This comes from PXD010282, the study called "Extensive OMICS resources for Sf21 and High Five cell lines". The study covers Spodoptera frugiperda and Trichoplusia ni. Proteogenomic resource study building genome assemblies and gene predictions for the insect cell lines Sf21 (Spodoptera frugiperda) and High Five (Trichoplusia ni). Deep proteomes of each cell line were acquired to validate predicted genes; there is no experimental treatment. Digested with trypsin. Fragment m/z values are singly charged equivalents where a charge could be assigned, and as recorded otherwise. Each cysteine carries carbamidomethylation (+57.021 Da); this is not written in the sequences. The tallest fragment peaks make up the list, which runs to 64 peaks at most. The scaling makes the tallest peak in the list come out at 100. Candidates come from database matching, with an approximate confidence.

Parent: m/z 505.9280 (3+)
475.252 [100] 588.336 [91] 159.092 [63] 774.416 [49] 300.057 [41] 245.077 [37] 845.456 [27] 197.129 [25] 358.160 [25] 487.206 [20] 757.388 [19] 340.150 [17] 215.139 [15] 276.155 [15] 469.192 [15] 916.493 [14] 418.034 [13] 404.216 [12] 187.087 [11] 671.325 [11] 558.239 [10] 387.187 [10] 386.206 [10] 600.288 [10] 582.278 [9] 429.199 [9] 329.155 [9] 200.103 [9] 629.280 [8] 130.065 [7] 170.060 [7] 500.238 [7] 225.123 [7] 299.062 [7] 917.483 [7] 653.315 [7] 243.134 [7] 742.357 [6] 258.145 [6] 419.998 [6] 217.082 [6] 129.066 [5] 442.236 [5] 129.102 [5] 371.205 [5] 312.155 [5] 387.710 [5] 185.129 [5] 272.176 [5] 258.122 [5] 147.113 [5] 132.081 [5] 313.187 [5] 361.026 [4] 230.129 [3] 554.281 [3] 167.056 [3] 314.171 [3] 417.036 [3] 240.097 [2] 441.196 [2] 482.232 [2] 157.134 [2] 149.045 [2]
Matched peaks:
mz,ion
147.113,y1 +K
276.155,y2 +E
404.216,y3 +Q
475.252,y4 +A
588.336,y5 +L
774.416,y6 +W
387.710,y6 2+
845.456,y7 +A
916.493,y8 +A
243.134,b2 +EI
358.160,b3 +D
487.206,b4 +E
600.288,b5 +I
671.325,b6 +A
742.357,b7 +A
129.102,y1-H2O
258.145,y2-H2O
386.206,y3-H2O
387.187,y3-NH3
757.388,y6-NH3
225.123,b2-H2O
340.150,b3-H2O
469.192,b4-H2O
582.278,b5-H2O
653.315,b6-H2O
215.139,a2
157.134,int IA-CO
185.129,int IA
200.103,int AQ
217.082,int DE-CO
230.129,int AW-CO
245.077,int DE
258.122,int AW
313.187,int LAQ
314.171,int EIA
371.205,int AWL
429.199,int DEIA
159.092,imm. W
Proposed peptide: EIDEIAAWLAQEK 0.99
PTMs: none
Precursor error: +0.3 ppm
Explained intensity: 76%
Bonds covered: 11 of 12
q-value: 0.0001
Neutral mass: 1514.762 Da